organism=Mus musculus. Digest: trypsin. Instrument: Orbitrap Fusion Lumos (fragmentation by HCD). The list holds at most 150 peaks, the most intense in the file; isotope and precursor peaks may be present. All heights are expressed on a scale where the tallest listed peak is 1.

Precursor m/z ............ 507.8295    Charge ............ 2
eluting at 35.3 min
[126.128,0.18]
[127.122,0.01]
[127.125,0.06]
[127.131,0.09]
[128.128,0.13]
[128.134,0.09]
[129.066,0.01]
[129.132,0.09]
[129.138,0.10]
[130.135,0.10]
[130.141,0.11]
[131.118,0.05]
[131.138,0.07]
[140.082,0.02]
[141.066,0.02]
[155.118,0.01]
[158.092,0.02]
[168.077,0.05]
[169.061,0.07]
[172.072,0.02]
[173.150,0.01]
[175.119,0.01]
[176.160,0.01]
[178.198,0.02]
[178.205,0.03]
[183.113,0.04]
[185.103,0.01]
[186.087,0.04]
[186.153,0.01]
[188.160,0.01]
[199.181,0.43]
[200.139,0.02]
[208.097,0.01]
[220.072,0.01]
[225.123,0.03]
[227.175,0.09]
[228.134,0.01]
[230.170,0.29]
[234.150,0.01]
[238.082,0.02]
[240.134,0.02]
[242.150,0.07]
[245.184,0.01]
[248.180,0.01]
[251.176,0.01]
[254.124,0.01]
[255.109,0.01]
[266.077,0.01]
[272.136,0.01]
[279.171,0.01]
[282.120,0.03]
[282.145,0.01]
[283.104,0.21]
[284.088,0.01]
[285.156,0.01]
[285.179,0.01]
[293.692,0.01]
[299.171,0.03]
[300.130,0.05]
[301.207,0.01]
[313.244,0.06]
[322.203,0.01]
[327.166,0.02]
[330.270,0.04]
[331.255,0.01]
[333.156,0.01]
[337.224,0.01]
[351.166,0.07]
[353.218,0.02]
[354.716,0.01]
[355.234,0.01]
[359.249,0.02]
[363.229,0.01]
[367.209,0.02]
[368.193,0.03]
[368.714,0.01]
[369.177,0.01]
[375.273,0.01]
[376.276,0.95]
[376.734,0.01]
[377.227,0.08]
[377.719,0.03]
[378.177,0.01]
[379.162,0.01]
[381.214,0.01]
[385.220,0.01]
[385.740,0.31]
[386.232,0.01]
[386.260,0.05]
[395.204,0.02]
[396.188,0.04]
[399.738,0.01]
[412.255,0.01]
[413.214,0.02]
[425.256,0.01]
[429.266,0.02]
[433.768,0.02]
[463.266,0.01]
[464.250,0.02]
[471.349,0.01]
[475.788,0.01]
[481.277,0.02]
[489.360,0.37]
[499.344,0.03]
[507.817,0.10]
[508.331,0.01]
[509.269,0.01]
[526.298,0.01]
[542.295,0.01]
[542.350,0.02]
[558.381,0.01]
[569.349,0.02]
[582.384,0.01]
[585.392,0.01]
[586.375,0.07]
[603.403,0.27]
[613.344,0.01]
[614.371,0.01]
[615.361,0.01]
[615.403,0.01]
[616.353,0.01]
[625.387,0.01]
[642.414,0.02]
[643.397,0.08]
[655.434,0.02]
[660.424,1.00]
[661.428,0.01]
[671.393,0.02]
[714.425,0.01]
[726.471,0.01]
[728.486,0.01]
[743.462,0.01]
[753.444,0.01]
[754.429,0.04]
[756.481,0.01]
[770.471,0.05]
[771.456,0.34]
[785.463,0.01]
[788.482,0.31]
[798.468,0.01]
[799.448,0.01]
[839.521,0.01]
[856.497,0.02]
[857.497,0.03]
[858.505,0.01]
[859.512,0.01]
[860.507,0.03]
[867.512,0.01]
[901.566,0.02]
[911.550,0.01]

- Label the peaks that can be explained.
  376.276 [y1 +K(tmt)], 489.360 [y2 +L], 603.403 [y3 +N], 660.424 [y4 +G], 788.482 [y5 +Q], 901.566 [y6 +L], 227.175 [b2 +LL], 355.234 [b3 +Q], 412.255 [b4 +G], 526.298 [b5 +N], 359.249 [y1-NH3], 471.349 [y2-H2O], 585.392 [y3-H2O], 586.375 [y3-NH3], 642.414 [y4-H2O], 643.397 [y4-NH3], 322.203 [y4-NH3++], 771.456 [y5-NH3], 386.232 [y5-NH3++], 337.224 [b3-H2O], 199.181 [a2], 158.092 [internal-QG-CO], 172.072 [internal-GN], 186.087 [internal-QG], 200.139 [internal-NL-CO], 228.134 [internal-NL], 242.150 [internal-LQ], 285.156 [internal-GNL], 299.171 [internal-LQG], 300.130 [internal-QGN], 413.214 [internal-LQGN], 230.170 [tag ion], 126.128 [tag reporter], 127.122 [tag reporter], 127.125 [tag reporter], 127.131 [tag reporter], 128.128 [tag reporter], 128.134 [tag reporter], 129.132 [tag reporter], 129.138 [tag reporter], 130.135 [tag reporter], 130.141 [tag reporter], 131.138 [tag reporter], 661.428 [y4 13C]

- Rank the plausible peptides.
  LLQGNLK(tmt) 99%

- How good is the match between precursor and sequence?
  Calculation gives m/z 507.8291, hence an error of +0.8 ppm.

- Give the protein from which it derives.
  Cysteine dioxygenase type 1 (Cdo1, P60334), residues 97 to 103.